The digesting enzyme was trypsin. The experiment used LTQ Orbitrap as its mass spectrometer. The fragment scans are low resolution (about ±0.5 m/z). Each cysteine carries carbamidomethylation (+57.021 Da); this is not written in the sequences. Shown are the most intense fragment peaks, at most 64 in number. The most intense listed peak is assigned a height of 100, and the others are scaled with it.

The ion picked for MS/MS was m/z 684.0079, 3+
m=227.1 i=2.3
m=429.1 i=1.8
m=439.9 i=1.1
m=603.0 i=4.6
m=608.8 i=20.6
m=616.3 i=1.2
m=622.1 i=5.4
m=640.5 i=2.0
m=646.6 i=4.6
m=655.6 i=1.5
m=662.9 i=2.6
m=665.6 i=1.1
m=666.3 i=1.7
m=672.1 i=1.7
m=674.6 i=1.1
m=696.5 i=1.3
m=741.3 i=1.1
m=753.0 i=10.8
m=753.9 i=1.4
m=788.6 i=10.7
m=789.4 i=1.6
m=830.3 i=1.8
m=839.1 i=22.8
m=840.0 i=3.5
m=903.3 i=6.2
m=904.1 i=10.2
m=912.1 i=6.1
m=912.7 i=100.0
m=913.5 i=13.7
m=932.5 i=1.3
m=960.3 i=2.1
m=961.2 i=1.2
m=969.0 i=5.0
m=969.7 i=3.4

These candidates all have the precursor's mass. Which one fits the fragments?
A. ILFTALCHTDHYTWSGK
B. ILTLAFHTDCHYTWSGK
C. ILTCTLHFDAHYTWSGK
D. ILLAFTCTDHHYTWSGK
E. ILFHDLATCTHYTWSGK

Result: A, ILFTALCHTDHYTWSGK. How many b and y ions match? 11 for A, 7 for B, 8 for C, 8 for D and 7 for E.

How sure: secure, 99%
Peak labels:
912.7	y15(2+)
839.1	y14(2+)
608.8	y15(3+)
753.0	y12(2+)
788.6	y13(2+)
903.3	y15-H2O(2+)
969.0	y16(2+)
227.1	b2